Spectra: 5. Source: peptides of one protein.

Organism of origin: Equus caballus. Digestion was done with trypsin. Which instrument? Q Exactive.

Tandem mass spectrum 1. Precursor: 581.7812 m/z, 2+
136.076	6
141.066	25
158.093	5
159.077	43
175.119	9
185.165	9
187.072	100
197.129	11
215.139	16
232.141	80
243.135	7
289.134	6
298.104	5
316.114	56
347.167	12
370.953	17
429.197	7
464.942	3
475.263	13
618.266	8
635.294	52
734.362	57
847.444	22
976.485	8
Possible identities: {"GEEIVC(+57.02)KDGR": "confident, 99%"}
What each peak is:
136.076	6	none
141.066	25	none
158.093	5	y1-NH3
159.077	43	a2
175.119	9	y1
185.165	9	none
187.072	100	b2
197.129	11	none
215.139	16	int(EI-CO)
232.141	80	y2
243.135	7	int(EI)
289.134	6	int(C(+57.02)K)
298.104	5	b3-H2O
316.114	56	b3
347.167	12	y3
370.953	17	none
429.197	7	b4
464.942	3	none
475.263	13	y4
618.266	8	y5-NH3
635.294	52	y5
734.362	57	y6
847.444	22	y7
976.485	8	y8

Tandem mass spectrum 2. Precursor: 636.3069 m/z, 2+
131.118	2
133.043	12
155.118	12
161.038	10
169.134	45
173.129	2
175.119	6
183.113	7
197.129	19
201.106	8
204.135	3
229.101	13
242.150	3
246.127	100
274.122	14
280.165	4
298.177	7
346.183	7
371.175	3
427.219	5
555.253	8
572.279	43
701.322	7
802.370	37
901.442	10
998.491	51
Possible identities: {"C(+57.02)LPVTEPENGR": "confident, 99%"}
What each peak is:
131.118	2	none
133.043	12	a1
155.118	12	none
161.038	10	none
169.134	45	int(PV-CO)
173.129	2	none
175.119	6	y1
183.113	7	none
197.129	19	int(PV)
201.106	8	none
204.135	3	none
229.101	13	none
242.150	3	none
246.127	100	a2
274.122	14	b2
280.165	4	int(PVT-H2O)
298.177	7	int(PVT)
346.183	7	y3
371.175	3	b3
427.219	5	int(PVTE)
555.253	8	y5-NH3
572.279	43	y5
701.322	7	y6
802.370	37	y7
901.442	10	y8
998.491	51	y9

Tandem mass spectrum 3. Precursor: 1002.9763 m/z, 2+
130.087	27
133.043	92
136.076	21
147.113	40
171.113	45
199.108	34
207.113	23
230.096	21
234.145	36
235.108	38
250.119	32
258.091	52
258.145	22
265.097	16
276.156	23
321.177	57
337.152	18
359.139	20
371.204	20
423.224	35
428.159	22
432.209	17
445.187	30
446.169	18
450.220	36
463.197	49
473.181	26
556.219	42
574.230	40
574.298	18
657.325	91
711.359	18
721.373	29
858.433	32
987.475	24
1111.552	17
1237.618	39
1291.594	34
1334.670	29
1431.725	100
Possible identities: {"TPC(+57.02)SQPPHIEHGTIESSK": "confident, 99%"}
What each peak is:
130.087	27	y1-NH3
133.043	92	imm. C(cam)
136.076	21	none
147.113	40	y1
171.113	45	a2
199.108	34	b2
207.113	23	none
230.096	21	int(PC(+57.02)-CO)
234.145	36	y2
235.108	38	none
250.119	32	none
258.091	52	int(PC(+57.02))
258.145	22	none
265.097	16	none
276.156	23	none
321.177	57	y3
337.152	18	none
359.139	20	b3
371.204	20	none
423.224	35	none
428.159	22	b4-H2O
432.209	17	y4-H2O
445.187	30	none
446.169	18	b4
450.220	36	y4
463.197	49	none
473.181	26	int(PC(+57.02)SQ)
556.219	42	b5-H2O
574.230	40	b5
574.298	18	int(PPHIE)
657.325	91	none
711.359	18	int(PPHIEH)
721.373	29	y7
858.433	32	y8
987.475	24	y9
1111.552	17	none
1237.618	39	y11
1291.594	34	none
1334.670	29	y12
1431.725	100	y13

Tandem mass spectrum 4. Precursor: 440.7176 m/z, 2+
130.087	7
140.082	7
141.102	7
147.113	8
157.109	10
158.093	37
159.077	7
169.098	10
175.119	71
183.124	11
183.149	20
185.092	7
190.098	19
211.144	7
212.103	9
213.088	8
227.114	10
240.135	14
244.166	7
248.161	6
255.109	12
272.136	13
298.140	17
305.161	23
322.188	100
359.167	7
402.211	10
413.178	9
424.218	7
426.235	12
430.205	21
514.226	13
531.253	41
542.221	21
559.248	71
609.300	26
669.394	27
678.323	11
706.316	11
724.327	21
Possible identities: {"RDSAEFR": "confident, 99%"}
What each peak is:
130.087	7	none
140.082	7	none
141.102	7	none
147.113	8	none
157.109	10	y1-H2O
158.093	37	y1-NH3
159.077	7	int(SA)
169.098	10	none
175.119	71	y1
183.124	11	none
183.149	20	none
185.092	7	none
190.098	19	none
211.144	7	none
212.103	9	none
213.088	8	none
227.114	10	none
240.135	14	none
244.166	7	none
248.161	6	none
255.109	12	b2-NH3
272.136	13	b2
298.140	17	none
305.161	23	y2-NH3
322.188	100	y2
359.167	7	b3
402.211	10	a4
413.178	9	b4-NH3
424.218	7	none
426.235	12	none
430.205	21	b4
514.226	13	none
531.253	41	a5
542.221	21	b5-NH3
559.248	71	b5
609.300	26	y5
669.394	27	none
678.323	11	a6
706.316	11	b6
724.327	21	y6

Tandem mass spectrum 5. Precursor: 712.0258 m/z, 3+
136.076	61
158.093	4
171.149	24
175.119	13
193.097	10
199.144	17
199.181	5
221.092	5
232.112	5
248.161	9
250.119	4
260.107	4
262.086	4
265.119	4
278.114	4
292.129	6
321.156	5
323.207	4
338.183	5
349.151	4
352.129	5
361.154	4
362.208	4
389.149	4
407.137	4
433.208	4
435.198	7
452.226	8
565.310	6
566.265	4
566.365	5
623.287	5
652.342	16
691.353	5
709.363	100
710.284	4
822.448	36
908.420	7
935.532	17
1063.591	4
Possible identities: {"VVYTC(+57.02)VEGYQLIGSINYR": "confident, 99%"}
What each peak is:
136.076	61	imm. Y
158.093	4	y1-NH3
171.149	24	a2
175.119	13	y1
193.097	10	int(GY-CO)
199.144	17	b2
199.181	5	none
221.092	5	int(GY)
232.112	5	int(C(+57.02)V-CO)
248.161	9	none
250.119	4	int(NY-CO)
260.107	4	int(C(+57.02)V)
262.086	4	int(TC(+57.02))
265.119	4	int(YT)
278.114	4	int(NY)
292.129	6	int(YQ)
321.156	5	y2-NH3
323.207	4	none
338.183	5	y2
349.151	4	int(GYQ)
352.129	5	none
361.154	4	int(TC(+57.02)V)
362.208	4	b3
389.149	4	int(C(+57.02)VE)
407.137	4	none
433.208	4	none
435.198	7	y3-NH3
452.226	8	y3
565.310	6	y4
566.265	4	none
566.365	5	none
623.287	5	b5
652.342	16	y5
691.353	5	y6-H2O
709.363	100	y6
710.284	4	none
822.448	36	y7
908.420	7	b8
935.532	17	y8
1063.591	4	y9

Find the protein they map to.
Complement factor H (CFH, F7E3H8).

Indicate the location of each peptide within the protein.
VVYTCVEGYQLIGSINYR (118-135), CLPVTEPENGR (154-164), GEEIVCKDGR (854-863), TPCSQPPHIEHGTIESSK (874-891), RDSAEFR (1164-1170).

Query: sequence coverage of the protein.
5%, that is 64 of 1192 residues.